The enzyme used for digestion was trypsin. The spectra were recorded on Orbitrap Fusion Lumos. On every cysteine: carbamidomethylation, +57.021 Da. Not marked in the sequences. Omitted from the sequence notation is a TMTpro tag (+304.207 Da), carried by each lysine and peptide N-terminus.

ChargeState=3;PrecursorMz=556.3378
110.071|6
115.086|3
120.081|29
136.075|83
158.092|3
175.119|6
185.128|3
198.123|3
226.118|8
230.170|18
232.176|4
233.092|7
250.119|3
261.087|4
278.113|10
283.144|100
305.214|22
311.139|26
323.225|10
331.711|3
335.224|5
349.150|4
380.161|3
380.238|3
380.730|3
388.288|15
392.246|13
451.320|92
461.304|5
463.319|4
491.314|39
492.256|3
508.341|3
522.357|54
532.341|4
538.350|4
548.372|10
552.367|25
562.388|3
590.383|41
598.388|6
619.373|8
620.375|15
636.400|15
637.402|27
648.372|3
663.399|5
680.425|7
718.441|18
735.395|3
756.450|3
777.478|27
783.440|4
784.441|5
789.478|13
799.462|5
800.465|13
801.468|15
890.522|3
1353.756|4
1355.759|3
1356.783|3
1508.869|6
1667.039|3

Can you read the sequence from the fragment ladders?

The precursor is at m/z 556.3378, its charge is 3+, and its neutral mass is 1665.992 Da.

Reading from the C-terminal end, the y series starts at water plus a proton (19.018):
y1 451.320: +432.302 = K(+304.21)
y2 552.367: +101.047 = T
y3 680.425: +128.058 = Q
y4 777.478: +97.053 = P
Last y ion to MH+: 889.52 = residues left unassigned

b series, reading in from the N-terminus, initial value a proton (1.007):
b1 392.246: +391.239 = S with the terminal +304.21
b2 491.314: +99.068 = V
b3 590.383: +99.069 = V
b4 718.441: +128.058 = Q
b5 789.478: +71.037 = A
b6 890.522: +101.044 = T

The assignment is SVVQATPQTK, and calculation gives its mass as 1665.991 Da.

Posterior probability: 99%
Interpreted peaks:
intact tag 305.214
y3-H2O++ 331.711
y4-H2O++ 380.238
y4-NH3++ 380.730
b1 392.246
y1 451.320
a2 463.319
b2 491.314
y2 552.367
a3 562.388
b3 590.383
y3-NH3 663.399
y3 680.425
b4 718.441
y4 777.478
b5 789.478
b6 890.522